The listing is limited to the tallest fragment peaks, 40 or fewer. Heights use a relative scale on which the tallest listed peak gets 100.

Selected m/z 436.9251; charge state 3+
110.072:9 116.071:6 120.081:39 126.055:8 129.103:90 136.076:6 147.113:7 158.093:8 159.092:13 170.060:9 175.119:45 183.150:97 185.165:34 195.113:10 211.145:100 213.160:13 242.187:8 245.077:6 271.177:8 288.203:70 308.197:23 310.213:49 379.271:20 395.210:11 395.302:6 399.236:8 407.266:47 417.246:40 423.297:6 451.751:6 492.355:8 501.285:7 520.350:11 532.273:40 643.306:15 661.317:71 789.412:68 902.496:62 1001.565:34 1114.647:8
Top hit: PPLVIKEDEIR
Chance of being right: 99%
Also possible: none in contention
PTMs: none; Formula: C59H101N15O18; Theoretical neutral mass: 1307.7449 Da; Intensity explained: 83%; Protein's organism: Mus musculus; Neutral mass: 1307.753 Da; Order not fixed by the main ion series: none
Marked peaks: 158.093 (y1-NH3), 175.119 (y1), 183.150 (internal PL-CO), 185.165 (internal LV-CO), 195.113 (b2), 211.145 (internal PL), 213.160 (internal LV), 242.187 (internal IK), 245.077 (internal ED), 271.177 (y2-NH3), 288.203 (y2), 308.197 (b3), 310.213 (internal PLV), 379.271 (a4), 395.210 (y6^2+), 399.236 (y3-H2O), 407.266 (b4), 417.246 (y3), 423.297 (internal PLVI), 451.751 (y7^2+), 492.355 (a5), 501.285 (y8^2+), 520.350 (b5), 532.273 (y4), 643.306 (y5-H2O), 661.317 (y5), 789.412 (y6), 902.496 (y7), 1001.565 (y8), 1114.647 (y9)

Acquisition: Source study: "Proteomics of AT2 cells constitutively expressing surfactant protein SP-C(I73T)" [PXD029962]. The origin of the sample is Mus musculus. Sample details: strain: C57BL/6J; material: isolated lung alveolar type 2 cells; genotype: wild type (WT/CreERT). Cleavage enzyme: trypsin. The measurements used Q Exactive HF as the mass spectrometer and HCD for fragmentation.